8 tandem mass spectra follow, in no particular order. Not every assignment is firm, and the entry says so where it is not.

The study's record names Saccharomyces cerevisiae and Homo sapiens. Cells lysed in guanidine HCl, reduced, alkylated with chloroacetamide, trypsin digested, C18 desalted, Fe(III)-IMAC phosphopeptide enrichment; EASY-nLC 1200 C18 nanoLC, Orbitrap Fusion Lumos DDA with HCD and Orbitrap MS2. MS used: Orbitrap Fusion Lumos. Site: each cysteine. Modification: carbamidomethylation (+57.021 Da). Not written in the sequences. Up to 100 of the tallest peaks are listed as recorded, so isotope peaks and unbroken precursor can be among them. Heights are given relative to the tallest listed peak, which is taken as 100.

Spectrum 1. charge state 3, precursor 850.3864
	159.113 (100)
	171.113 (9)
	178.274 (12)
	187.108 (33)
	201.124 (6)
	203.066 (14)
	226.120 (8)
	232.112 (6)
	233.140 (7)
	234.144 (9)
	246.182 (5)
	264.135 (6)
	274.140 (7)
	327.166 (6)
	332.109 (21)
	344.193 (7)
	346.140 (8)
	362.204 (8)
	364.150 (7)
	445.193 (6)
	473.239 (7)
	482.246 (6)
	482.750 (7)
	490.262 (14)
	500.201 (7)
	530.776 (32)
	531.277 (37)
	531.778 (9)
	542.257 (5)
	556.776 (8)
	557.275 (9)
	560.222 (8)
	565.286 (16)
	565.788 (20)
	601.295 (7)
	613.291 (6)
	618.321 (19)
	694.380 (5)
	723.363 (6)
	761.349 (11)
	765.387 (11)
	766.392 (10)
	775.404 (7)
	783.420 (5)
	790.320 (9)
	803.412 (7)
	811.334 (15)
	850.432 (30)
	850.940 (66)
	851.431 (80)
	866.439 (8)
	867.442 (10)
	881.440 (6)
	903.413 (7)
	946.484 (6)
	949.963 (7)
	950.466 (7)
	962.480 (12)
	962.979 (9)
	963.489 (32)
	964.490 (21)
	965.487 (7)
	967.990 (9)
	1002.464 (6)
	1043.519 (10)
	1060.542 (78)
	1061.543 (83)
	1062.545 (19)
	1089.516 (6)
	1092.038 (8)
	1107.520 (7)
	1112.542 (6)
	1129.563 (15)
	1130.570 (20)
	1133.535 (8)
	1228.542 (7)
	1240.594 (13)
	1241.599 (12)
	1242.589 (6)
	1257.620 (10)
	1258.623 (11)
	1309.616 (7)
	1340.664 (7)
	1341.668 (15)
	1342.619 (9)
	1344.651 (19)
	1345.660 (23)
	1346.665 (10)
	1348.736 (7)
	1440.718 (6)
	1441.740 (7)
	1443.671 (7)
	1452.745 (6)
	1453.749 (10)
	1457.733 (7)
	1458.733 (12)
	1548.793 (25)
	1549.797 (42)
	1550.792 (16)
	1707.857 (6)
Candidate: SVSDELDTFLSQS[Phospho]PPTFQQQSK
Estimated confidence: fairly high, 95%
Alternatives: -
Monoisotopic mass: 2548.1370 Da
Neutral mass: 2548.137 Da
Stretches of unproven order: S1-V2, D4-L10, S11-S13, S21-K22
Ions assigned: 159.113 -> a2; 187.108 -> b2; 234.144 -> y2; 274.140 -> b3; 332.109 -> int(SDE); 344.193 -> y3-H2O; 346.140 -> int(DTF-H2O); 362.204 -> y3; 364.150 -> int(DTF); 445.193 -> int(SDEL); 473.239 -> y4-NH3; 482.246 -> y8++; 482.750 -> y8++ 13C; 490.262 -> y4; 500.201 -> b5-H2O; 530.776 -> y9++; 531.277 -> y9++ 13C; 531.778 -> y9++ 13C2; 565.286 -> y10-H3PO4++; 565.788 -> y10-H3PO4++ 13C; 601.295 -> y5-NH3; 618.321 -> y5; 765.387 -> y6; 766.392 -> y6 13C; 866.439 -> y7; 963.489 -> y8; 964.490 -> y8 13C; 965.487 -> y8 13C2; 1043.519 -> y9-NH3; 1060.542 -> y9; 1061.543 -> y9 13C; 1062.545 -> y9 13C2; 1089.516 -> b10-H2O; 1107.520 -> b10; 1129.563 -> y10-H3PO4; 1130.570 -> y10-H3PO4 13C; 1257.620 -> y11-H3PO4; 1258.623 -> y11-H3PO4 13C; 1344.651 -> y12-H3PO4; 1345.660 -> y12-H3PO4 13C; 1346.665 -> y12-H3PO4 13C2; 1457.733 -> y13-H3PO4

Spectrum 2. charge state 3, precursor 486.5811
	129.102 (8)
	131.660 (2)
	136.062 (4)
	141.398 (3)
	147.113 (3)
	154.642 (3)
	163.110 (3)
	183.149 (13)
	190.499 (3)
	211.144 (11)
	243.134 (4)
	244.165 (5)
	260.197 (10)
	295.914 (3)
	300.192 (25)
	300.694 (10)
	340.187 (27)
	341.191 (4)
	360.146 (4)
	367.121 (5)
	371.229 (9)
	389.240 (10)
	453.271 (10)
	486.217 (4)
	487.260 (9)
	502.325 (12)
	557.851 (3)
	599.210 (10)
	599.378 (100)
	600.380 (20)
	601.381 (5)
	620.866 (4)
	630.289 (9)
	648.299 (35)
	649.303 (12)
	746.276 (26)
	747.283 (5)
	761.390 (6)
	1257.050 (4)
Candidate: TKS[Phospho]SDFLPIELK
Estimated confidence: low, 40%
Alternatives: T[Phospho]KSSDFLPIELK [very low, 30%]; TKSS[Phospho]DFLPIELK [very low, 30%]
These differ only in where the modification sits.
Neutral mass: 1456.721 Da
Ions assigned under the best match: 129.102 -> y1-H2O; 147.113 -> y1; 183.149 -> int(LP-CO); 211.144 -> int(LP); 243.134 -> int(IE); 260.197 -> y2; 300.192 -> y5++; 300.694 -> y5++ 13C; 340.187 -> int(PIE); 341.191 -> int(PIE) 13C; 371.229 -> y3-H2O; 389.240 -> y3; 453.271 -> int(LPIE); 502.325 -> y4; 599.210 -> b5; 599.378 -> y5; 600.380 -> y5 13C; 601.381 -> y5 13C2; 648.299 -> b6-H3PO4; 649.303 -> b6-H3PO4 13C; 746.276 -> b6; 747.283 -> b6 13C; 761.390 -> b7-H3PO4

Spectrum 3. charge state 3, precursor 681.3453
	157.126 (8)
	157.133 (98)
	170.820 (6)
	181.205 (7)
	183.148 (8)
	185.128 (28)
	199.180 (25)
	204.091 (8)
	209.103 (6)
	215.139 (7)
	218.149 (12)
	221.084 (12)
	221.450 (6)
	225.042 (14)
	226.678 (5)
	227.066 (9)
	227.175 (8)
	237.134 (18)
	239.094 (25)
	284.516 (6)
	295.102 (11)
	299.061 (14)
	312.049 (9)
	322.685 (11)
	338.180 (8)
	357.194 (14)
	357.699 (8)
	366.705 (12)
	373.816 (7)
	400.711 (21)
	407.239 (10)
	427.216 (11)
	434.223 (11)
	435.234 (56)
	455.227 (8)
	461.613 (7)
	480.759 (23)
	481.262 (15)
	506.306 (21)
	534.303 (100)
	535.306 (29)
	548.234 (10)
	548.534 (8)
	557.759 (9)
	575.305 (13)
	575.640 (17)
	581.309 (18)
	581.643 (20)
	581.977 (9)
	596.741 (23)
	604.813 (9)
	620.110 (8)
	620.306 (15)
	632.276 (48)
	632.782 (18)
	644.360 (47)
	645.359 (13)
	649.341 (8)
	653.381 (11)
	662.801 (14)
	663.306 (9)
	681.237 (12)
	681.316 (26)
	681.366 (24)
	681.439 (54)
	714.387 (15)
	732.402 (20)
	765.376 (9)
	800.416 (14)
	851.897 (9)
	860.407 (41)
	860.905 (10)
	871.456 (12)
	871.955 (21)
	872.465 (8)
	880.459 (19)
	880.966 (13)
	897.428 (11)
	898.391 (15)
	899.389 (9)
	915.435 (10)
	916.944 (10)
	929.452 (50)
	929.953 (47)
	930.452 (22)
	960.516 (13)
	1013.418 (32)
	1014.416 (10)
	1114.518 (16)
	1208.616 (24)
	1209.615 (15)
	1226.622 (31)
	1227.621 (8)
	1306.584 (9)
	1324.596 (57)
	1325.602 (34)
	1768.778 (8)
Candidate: none found
Neutral mass: 2041.014 Da

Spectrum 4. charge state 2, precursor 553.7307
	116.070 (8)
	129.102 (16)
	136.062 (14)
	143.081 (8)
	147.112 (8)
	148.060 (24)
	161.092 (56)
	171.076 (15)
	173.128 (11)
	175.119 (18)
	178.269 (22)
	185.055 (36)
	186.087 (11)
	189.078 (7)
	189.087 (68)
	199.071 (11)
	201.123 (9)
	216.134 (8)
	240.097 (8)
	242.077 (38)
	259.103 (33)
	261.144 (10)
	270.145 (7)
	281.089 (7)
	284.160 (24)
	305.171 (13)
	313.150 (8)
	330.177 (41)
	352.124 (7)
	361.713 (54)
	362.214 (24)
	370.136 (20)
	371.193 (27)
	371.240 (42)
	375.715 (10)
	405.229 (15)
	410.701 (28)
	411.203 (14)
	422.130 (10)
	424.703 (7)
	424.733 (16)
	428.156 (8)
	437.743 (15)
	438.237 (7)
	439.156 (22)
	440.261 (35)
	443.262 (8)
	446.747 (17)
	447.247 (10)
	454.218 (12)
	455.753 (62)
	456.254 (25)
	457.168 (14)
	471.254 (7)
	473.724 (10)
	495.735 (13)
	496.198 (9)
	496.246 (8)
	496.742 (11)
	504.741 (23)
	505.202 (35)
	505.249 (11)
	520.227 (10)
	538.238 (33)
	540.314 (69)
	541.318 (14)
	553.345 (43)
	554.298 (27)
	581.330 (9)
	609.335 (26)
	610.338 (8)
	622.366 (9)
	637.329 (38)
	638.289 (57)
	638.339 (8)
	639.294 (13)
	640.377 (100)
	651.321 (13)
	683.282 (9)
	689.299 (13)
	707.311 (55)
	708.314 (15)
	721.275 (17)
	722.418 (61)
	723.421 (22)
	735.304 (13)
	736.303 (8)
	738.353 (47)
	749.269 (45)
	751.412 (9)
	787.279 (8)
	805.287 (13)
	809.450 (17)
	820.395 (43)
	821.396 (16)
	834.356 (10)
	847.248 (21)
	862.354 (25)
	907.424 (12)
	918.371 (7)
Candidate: TSLS[Phospho]PINS[Phospho]K
Estimated confidence: high, 99%
Alternatives: -
Monoisotopic mass: 1105.4458 Da
Neutral mass: 1105.447 Da
Stretches of unproven order: T1-S2, P5-I6, N7-S8
Ions assigned: 129.102 -> y1-H2O; 147.112 -> y1; 161.092 -> a2; 171.076 -> b2-H2O; 189.087 -> b2; 216.134 -> y2-H3PO4; 284.160 -> b3-H2O; 330.177 -> y3-H3PO4; 371.193 -> b4-H3PO4; 410.701 -> y7-H3PO4++; 411.203 -> y7-H3PO4++ 13C; 428.156 -> y3; 443.262 -> y4-H3PO4; 454.218 -> y8-H3PO4++; 504.741 -> precursor-H3PO4++; 505.249 -> precursor-H3PO4++ 13C; 540.314 -> y5-H3PO4; 541.318 -> y5-H3PO4 13C; 581.330 -> b6-H3PO4; 638.289 -> y5; 639.294 -> y5 13C; 707.311 -> y6-H3PO4; 708.314 -> y6-H3PO4 13C; 787.279 -> y6-H2O; 805.287 -> y6; 820.395 -> y7-H3PO4; 821.396 -> y7-H3PO4 13C; 907.424 -> y8-H3PO4; 918.371 -> y7

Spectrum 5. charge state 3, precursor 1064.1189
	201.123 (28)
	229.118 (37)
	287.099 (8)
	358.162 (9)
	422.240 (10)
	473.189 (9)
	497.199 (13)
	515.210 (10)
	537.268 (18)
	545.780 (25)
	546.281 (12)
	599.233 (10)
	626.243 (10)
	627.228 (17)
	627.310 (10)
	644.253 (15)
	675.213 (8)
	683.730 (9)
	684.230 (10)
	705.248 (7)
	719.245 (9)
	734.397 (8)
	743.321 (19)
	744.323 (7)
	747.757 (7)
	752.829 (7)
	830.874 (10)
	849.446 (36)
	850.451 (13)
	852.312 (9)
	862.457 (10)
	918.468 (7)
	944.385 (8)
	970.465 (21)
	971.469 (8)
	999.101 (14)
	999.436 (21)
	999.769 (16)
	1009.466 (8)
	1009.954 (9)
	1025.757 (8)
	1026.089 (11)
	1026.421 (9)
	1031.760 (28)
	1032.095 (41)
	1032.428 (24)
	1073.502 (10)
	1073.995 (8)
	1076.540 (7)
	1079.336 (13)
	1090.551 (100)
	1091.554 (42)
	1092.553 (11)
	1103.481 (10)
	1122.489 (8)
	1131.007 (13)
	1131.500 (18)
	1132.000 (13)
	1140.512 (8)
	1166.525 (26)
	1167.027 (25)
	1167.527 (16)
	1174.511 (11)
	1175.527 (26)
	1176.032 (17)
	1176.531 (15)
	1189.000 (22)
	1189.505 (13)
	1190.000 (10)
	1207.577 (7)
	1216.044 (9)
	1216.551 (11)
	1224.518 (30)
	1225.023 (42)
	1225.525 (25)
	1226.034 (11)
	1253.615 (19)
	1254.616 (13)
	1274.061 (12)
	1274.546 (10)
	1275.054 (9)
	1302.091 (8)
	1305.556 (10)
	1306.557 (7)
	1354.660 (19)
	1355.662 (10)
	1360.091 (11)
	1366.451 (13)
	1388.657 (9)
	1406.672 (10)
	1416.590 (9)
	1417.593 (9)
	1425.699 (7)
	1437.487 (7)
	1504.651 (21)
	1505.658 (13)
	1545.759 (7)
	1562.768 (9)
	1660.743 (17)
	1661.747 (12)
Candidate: VEEDGNVADEDDEIGVAQMASS[Phospho]PSKDQFK
Estimated confidence: high, 98%
Alternatives: -
Monoisotopic mass: 3189.3333 Da
Neutral mass: 3189.335 Da
Stretches of unproven order: V1-E2, G5-N6, D9-I14, G15-V16, A17-Q18, S21-S22, P23-K25, Q27-K29
Ions assigned: 201.123 -> a2; 229.118 -> b2; 287.099 -> int(DGN); 358.162 -> b3; 422.240 -> y3; 473.189 -> b4; 537.268 -> y4; 626.243 -> b6-H2O; 627.228 -> b6-NH3; 644.253 -> b6; 743.321 -> b7; 744.323 -> b7 13C; 752.829 -> y13++; 830.874 -> y15++; 849.446 -> y7; 850.451 -> y7 13C; 918.468 -> y8-H3PO4; 1076.540 -> y10-H3PO4; 1103.481 -> y9; 1122.489 -> y20-H2O++; 1174.511 -> y10; 1175.527 -> y22-H3PO4++; 1176.032 -> y22-H3PO4++ 13C; 1176.531 -> y22-H3PO4++ 13C2; 1189.000 -> y21++; 1189.505 -> y21++ 13C; 1190.000 -> y21++ 13C2; 1207.577 -> y11-H3PO4; 1224.518 -> y22++; 1225.023 -> y22++ 13C; 1225.525 -> y22++ 13C2; 1226.034 -> y22++ 13C3; 1274.061 -> y23++; 1274.546 -> y23++ 13C; 1275.054 -> y23++ 13C2; 1305.556 -> y11; 1306.557 -> y11 13C; 1406.672 -> y13-H3PO4; 1416.590 -> y12-NH3; 1417.593 -> y12-NH3 13C; 1504.651 -> y13; 1505.658 -> y13 13C; 1562.768 -> y15-H3PO4; 1660.743 -> y15; 1661.747 -> y15 13C

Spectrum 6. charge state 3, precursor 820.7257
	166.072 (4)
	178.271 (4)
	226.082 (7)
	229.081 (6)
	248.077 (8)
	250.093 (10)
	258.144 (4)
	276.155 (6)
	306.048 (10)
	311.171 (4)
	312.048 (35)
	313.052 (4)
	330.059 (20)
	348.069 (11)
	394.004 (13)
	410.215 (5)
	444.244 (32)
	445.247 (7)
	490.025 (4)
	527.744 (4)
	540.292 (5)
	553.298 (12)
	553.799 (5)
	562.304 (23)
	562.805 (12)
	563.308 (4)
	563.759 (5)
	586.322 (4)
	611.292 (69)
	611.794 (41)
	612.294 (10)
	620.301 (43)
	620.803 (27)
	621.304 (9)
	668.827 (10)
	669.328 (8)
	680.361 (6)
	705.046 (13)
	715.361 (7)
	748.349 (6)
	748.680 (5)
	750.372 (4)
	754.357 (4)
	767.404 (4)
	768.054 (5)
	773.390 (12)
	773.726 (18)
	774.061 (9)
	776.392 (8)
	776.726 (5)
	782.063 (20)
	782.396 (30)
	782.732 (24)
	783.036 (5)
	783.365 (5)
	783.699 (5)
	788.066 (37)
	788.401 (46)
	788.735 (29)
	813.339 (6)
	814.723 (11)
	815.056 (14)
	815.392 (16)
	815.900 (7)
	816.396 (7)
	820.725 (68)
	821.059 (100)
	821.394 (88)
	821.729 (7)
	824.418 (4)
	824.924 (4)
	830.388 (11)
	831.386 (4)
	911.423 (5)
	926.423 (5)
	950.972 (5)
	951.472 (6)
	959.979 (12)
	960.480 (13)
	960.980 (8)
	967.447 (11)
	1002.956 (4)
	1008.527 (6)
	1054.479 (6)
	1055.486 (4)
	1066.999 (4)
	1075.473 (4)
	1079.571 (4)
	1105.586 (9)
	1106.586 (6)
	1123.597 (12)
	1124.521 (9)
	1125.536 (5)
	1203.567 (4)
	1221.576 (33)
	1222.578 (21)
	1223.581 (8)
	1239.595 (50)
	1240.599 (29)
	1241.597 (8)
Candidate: LSQKEEDHSGKPPTITTS[Phospho]PAEK
Estimated confidence: medium, 75%
Alternatives: LSQKEEDHSGKPPTIT[Phospho]TSPAEK [very low, 15%]; LSQKEEDHSGKPPTITT[Phospho]SPAEK [very low, 5%]
These differ only in where the modification sits.
Neutral mass: 2459.155 Da
Ions assigned under the best match: 258.144 -> y2-H2O; 276.155 -> y2; 311.171 -> b3-H2O; 410.215 -> int(HSGK); 444.244 -> y4; 445.247 -> y4 13C; 527.744 -> b9++; 562.304 -> y11-H3PO4++; 562.805 -> y11-H3PO4++ 13C; 563.308 -> y11-H3PO4++ 13C2; 586.322 -> b5; 611.292 -> y11++; 611.794 -> y11++ 13C; 612.294 -> y11++ 13C2; 620.301 -> b11++; 620.803 -> b11++ 13C; 621.304 -> b11++ 13C2; 668.827 -> b12++; 669.328 -> b12++ 13C; 715.361 -> b6; 783.036 -> y21+++; 783.365 -> y21+++ 13C; 783.699 -> y21+++ 13C2; 788.066 -> precursor-H3PO4+++; 788.401 -> precursor-H3PO4+++ 13C; 788.735 -> precursor-H3PO4+++ 13C2; 813.339 -> y7; 814.723 -> precursor-H2O+++; 815.056 -> precursor-H2O+++ 13C; 815.392 -> precursor-H2O+++ 13C2; 820.725 -> precursor+++; 821.059 -> precursor+++ 13C; 821.394 -> precursor+++ 13C2; 821.729 -> precursor+++ 13C3; 824.418 -> b15++; 824.924 -> b15++ 13C; 830.388 -> b7; 831.386 -> b7 13C; 926.423 -> y8; 959.979 -> b18-H3PO4++; 960.480 -> b18-H3PO4++ 13C; 960.980 -> b18-H3PO4++ 13C2; 967.447 -> b8; 1054.479 -> b9; 1055.486 -> b9 13C; 1123.597 -> y11-H3PO4; 1124.521 -> y10; 1125.536 -> y10 13C; 1203.567 -> y11-H2O; 1221.576 -> y11; 1222.578 -> y11 13C; 1223.581 -> y11 13C2; 1239.595 -> b11; 1240.599 -> b11 13C; 1241.597 -> b11 13C2

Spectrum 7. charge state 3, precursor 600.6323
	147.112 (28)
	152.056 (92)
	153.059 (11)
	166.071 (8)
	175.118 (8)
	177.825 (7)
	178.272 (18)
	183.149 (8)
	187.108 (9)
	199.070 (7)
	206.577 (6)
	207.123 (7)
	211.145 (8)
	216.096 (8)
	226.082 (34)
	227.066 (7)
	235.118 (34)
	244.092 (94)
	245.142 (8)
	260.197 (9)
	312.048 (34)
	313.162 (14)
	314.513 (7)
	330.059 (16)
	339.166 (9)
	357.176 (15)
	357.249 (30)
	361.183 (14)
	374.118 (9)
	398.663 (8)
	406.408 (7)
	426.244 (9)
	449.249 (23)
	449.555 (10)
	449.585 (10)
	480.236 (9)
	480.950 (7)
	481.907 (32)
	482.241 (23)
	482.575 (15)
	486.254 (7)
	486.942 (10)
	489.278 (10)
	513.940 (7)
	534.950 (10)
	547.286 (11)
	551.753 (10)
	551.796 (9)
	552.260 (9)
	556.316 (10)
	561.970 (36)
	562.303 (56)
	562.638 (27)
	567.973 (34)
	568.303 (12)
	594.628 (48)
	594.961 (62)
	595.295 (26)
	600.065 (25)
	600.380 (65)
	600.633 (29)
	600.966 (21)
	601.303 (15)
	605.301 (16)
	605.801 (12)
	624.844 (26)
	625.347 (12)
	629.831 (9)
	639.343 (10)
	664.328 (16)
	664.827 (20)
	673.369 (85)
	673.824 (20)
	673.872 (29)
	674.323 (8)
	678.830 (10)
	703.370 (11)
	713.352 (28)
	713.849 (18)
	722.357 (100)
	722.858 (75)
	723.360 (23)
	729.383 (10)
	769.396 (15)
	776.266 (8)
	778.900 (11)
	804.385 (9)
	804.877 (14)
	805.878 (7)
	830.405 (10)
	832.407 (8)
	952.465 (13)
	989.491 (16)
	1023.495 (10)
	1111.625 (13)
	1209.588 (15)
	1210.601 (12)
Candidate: ENLPHSVAGTRNS[Phospho]PLK
Estimated confidence: fairly high, 90%
Alternatives: ENLPHSVAGT[Phospho]RNSPLK [very low, 10%]
These differ only in where the modification sits.
Monoisotopic mass: 1798.8727 Da
Neutral mass: 1798.875 Da
Stretches of unproven order: E1-N2, P4-H5, S6-V7, G9-S13
Ions assigned under the best match: 147.112 -> y1; 183.149 -> int(LP-CO); 187.108 -> int(SV); 207.123 -> int(PH-CO); 211.145 -> int(LP); 216.096 -> a2; 226.082 -> b2-H2O; 227.066 -> b2-NH3; 235.118 -> int(PH); 244.092 -> b2; 260.197 -> y2; 339.166 -> b3-H2O; 357.176 -> b3; 357.249 -> y3; 481.907 -> y13+++; 482.241 -> y13+++ 13C; 482.575 -> y13+++ 13C2; 556.316 -> y11-H3PO4++; 567.973 -> precursor-H3PO4+++; 568.303 -> precursor-H3PO4+++ 13C; 594.628 -> precursor-H2O+++; 594.961 -> precursor-H2O+++ 13C; 595.295 -> precursor-H2O+++ 13C2; 600.633 -> precursor+++; 600.966 -> precursor+++ 13C; 601.303 -> precursor+++ 13C2; 605.301 -> y11++; 605.801 -> y11++ 13C; 624.844 -> y12-H3PO4++; 625.347 -> y12-H3PO4++ 13C; 664.827 -> y12-H2O++; 673.369 -> y13-H3PO4++; 673.872 -> y13-H3PO4++ 13C; 713.352 -> y13-H2O++; 713.849 -> y13-H2O++ 13C; 722.357 -> y13++; 722.858 -> y13++ 13C; 723.360 -> y13++ 13C2; 778.900 -> y14++; 952.465 -> y8; 1023.495 -> y9; 1111.625 -> y11-H3PO4; 1209.588 -> y11; 1210.601 -> y11 13C

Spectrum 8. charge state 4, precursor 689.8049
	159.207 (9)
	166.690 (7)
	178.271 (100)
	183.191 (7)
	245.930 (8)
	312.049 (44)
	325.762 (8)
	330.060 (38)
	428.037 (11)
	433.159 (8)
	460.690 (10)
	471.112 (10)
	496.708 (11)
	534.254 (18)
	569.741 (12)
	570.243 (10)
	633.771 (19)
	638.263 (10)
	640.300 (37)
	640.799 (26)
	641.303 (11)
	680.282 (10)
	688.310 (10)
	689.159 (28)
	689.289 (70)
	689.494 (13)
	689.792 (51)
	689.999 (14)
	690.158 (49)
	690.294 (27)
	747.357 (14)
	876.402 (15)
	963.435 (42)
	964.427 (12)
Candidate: not identified
Neutral mass: 2755.190 Da